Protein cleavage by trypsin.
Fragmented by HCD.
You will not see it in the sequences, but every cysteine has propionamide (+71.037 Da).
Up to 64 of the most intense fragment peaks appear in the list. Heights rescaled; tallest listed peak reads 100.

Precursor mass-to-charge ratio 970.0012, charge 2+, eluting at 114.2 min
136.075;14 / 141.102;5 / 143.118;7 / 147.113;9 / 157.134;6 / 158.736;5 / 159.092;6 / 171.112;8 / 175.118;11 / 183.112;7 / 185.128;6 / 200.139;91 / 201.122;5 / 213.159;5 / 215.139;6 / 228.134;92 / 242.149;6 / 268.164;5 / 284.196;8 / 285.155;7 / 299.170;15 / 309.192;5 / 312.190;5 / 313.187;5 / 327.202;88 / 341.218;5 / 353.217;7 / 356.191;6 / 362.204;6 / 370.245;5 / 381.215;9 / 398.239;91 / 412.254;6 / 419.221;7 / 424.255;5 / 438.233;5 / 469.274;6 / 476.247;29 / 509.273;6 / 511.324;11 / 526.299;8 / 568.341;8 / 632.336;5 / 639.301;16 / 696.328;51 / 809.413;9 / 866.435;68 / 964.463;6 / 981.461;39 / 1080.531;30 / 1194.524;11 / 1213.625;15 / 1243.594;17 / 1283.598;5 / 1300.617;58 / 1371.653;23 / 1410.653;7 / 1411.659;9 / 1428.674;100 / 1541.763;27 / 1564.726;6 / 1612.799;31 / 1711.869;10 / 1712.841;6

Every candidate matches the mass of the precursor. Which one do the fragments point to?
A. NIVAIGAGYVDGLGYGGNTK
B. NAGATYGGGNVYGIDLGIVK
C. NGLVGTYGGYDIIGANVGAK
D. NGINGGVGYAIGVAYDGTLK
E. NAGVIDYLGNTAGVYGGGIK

Candidate A, NIVAIGAGYVDGLGYGGNTK. How many b and y ions does each candidate match? 22 for A, 2 for B, 2 for C, 2 for D and 1 for E.

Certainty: very high
Matched peaks: 136.075: Imm-Y; 143.118: internal VA-CO; 147.113: y1; 157.134: internal AI-CO; 171.112: internal VA; 185.128: internal AI; 200.139: a2; 213.159: internal IV; 228.134: b2; 242.149: internal AIG; 284.196: internal IVA; 299.170: internal IGAG; 309.192: b3-H2O; 313.187: internal AIGA; 327.202: b3; 341.218: internal VAIG; 362.204: y3; 370.245: a4; 381.215: b4-NH3; 398.239: b4; 419.221: y4; 476.247: y5; 511.324: b5; 568.341: b6; 639.301: y6; 696.328: y7; 809.413: y8; 866.435: y9; 981.461: y10; 1080.531: y11; 1243.594: y12; 1283.598: y13-NH3; 1300.617: y13; 1371.653: y14; 1410.653: y15-H2O; 1411.659: y15-NH3; 1428.674: y15; 1541.763: y16; 1612.799: y17; 1711.869: y18